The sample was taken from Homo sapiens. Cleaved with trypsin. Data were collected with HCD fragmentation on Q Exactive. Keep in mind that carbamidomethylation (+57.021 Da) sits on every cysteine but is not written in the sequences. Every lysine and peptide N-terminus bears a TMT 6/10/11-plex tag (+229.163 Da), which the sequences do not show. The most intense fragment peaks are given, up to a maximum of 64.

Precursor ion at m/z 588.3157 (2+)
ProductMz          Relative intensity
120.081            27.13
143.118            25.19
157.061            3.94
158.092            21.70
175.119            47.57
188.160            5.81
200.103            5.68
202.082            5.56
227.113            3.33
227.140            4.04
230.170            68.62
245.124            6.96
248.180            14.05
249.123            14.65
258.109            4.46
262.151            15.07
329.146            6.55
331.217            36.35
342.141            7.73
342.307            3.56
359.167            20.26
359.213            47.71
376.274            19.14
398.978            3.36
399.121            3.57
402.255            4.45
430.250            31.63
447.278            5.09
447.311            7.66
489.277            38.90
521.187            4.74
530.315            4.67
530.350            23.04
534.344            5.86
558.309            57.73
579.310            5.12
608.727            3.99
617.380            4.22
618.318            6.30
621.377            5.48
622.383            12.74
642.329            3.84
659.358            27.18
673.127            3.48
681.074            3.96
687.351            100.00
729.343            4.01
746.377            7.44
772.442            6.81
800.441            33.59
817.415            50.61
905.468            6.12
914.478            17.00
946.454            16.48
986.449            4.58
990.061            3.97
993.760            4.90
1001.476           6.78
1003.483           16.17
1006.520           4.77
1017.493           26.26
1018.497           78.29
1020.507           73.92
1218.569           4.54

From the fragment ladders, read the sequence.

The uncharged mass of the precursor at m/z 588.3157 (2+) is 1174.617 Da.

Reading from the C-terminal end, the y series starts at water plus a proton (19.018):
y1 175.119: +156.101 = R
y2 262.151: +87.032 = S
y4 489.277: +227.126 = possibly A + R, or L/I + N, or Q + V
y5 618.318: +129.041 = E
y6 746.377: +128.059 = Q
y7 817.415: +71.038 = A
From the last y ion to the intact peptide (MH+): 358.21 = E with the terminal +229.16

b series, read from the N-terminus, beginning at a proton (1.007):
b1 359.213: +358.206 = E with the terminal +229.16
b2 430.250: +71.037 = A
b3 558.309: +128.059 = Q
b4 687.351: +129.042 = E
b5 800.441: +113.090 = L/I
b6 914.478: +114.037 = N
Remaining mass between the last b ion and MH+ - H2O: 243.14 = possibly R + S

EAQELNSR, calculated mass 1174.615 Da, is the peptide that was matched. These steps cannot tell L from I.

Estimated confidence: 0.99
Fragment matches:
| m/z | ion |
|---|---|
| 158.092 | y1-NH3+ |
| 175.119 | y1+ |
| 200.103 | int AQ |
| 202.082 | int NS |
| 230.170 | cleaved tag |
| 245.124 | y2-NH3+ |
| 258.109 | int QE |
| 262.151 | y2+ |
| 329.146 | int AQE |
| 331.217 | a1+ |
| 359.167 | y3-NH3+ |
| 359.213 | b1+ |
| 402.255 | a2+ |
| 430.250 | b2+ |
| 489.277 | y4+ |
| 530.315 | a3+ |
| 558.309 | b3+ |
| 579.310 | p-H2O++ |
| 618.318 | y5+ |
| 659.358 | a4+ |
| 687.351 | b4+ |
| 746.377 | y6+ |
| 772.442 | a5+ |
| 800.441 | b5+ |
| 817.415 | y7+ |
| 914.478 | b6+ |